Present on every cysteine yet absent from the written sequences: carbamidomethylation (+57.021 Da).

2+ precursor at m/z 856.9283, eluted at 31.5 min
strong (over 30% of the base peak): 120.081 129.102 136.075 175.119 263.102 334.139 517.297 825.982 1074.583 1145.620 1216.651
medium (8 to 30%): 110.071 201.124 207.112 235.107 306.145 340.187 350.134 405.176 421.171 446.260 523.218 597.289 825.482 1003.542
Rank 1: FDAYAAAFPELAGELK
ID confidence: 99%
Modified residues: none
Formula: C81H117N17O24
Share of listed intensity explained: 78%
Precursor neutral mass: 1711.842 Da
Ions assigned: Imm-F = 120.081 | y1-H2O = 129.102 | Imm-Y = 136.075 | a2 = 235.107 | b2 = 263.102 | a3 = 306.145 | b3 = 334.139 | int PEL = 340.187 | int DAY = 350.134 | int DAYA = 421.171 | y4 = 446.260 | y5 = 517.297 | int PELAGE = 597.289 | y9 = 1003.542 | y10 = 1074.583 | y11 = 1145.620 | y12 = 1216.651

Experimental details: Sample conditions: material: biological traces on historical clothing; extract: SDS-PAGE single band, trypsin digest. The sample was digested using trypsin. MS used: Orbitrap Astral.